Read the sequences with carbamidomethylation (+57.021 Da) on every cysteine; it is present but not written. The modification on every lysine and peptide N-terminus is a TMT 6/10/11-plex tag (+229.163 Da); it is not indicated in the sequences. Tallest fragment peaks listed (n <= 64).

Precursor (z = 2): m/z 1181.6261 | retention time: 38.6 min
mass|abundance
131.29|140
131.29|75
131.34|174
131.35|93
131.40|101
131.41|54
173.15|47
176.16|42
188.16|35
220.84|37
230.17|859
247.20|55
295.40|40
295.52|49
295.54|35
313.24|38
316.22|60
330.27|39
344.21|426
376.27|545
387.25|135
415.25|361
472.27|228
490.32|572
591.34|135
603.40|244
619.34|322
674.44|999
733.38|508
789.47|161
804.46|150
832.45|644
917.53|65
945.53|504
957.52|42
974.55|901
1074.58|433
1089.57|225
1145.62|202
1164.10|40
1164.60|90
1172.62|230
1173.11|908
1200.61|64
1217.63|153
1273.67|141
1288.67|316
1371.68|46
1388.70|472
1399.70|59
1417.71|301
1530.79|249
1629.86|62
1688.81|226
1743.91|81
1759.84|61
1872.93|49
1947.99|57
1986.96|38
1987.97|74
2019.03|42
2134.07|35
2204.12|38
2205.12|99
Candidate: NAGFNVIEAQDGQDALNK (confidence 0.99)
PTMs: only the fixed ones
Molecular formula: C96[13C]8H166N26[15N]2O34
Calculated monoisotopic mass: 2361.2330 Da
Precursor mass error: +2.0 ppm
Explained intensity: 90%
From protein: Response regulator (DQK91_07230, A0A6P1ZM92)
Location: 24-41
Taxon: Oceanidesulfovibrio marinus
Observed mass: 2361.238 Da
What each peak is:
* 230.17 = cleaved tag
* 316.22 = a1
* 344.21 = b1
* 376.27 = y1
* 387.25 = a2
* 415.25 = b2
* 472.27 = b3
* 490.32 = y2
* 591.34 = a4
* 603.40 = y3
* 619.34 = b4
* 674.44 = y4
* 733.38 = b5
* 789.47 = y5
* 804.46 = a6
* 832.45 = b6
* 917.53 = y6
* 945.53 = b7
* 957.52 = y7-NH3
* 974.55 = y7
* 1074.58 = b8
* 1089.57 = y8
* 1145.62 = b9
* 1172.62 = p-H2O++
* 1173.11 = p-NH3++
* 1200.61 = y9-NH3
* 1217.63 = y9
* 1273.67 = b10
* 1288.67 = y10
* 1371.68 = b11-NH3
* 1388.70 = b11
* 1399.70 = y11-H2O
* 1417.71 = y11
* 1530.79 = y12
* 1629.86 = y13
* 1688.81 = b14
* 1743.91 = y14
* 1759.84 = b15
* 1872.93 = b16
* 1947.99 = y16
* 1986.96 = b17
* 1987.97 = b17 M+1
* 2019.03 = y17

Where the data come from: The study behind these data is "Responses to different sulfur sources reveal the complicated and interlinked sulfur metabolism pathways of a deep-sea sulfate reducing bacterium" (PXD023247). The sample analysed here came from Oceanidesulfovibrio marinus. Sample conditions: run type: fraction series; strain: CS1; material: cells. Proteolytic enzyme: trypsin. Setup: Q Exactive Plus, HCD.